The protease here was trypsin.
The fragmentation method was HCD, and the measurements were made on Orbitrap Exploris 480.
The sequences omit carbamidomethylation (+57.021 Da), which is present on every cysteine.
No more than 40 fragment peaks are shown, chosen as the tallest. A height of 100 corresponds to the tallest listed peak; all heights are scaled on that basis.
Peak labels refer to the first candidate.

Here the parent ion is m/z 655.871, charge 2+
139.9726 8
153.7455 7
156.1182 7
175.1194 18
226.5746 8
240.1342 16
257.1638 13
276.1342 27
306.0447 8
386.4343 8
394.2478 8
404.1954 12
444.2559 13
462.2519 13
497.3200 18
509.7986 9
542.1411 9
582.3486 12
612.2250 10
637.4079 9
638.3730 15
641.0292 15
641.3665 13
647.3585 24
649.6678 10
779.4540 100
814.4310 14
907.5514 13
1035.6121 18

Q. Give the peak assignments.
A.
y1: 175.1194
y4: 497.3200
y7: 779.4540
y8: 907.5514
y9: 1035.6121
b2: 276.1342
b3: 404.1954
b7: 814.4310
y9-17^2: 509.7986
parent-17^2: 647.3585
int. QK: 257.1638

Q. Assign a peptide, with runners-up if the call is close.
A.
#1 FQQKPGQPPKR | 99%

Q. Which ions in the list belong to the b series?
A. b2, b3 and b7.

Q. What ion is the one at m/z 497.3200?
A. That's y4 at m/z 497.3200, in other words the last 4 residues (PPKR), charge 1+.

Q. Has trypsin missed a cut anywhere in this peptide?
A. The missed-cleavage count is 1, with no cut after K10.

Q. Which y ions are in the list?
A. y1, y4, y7, y8 and y9.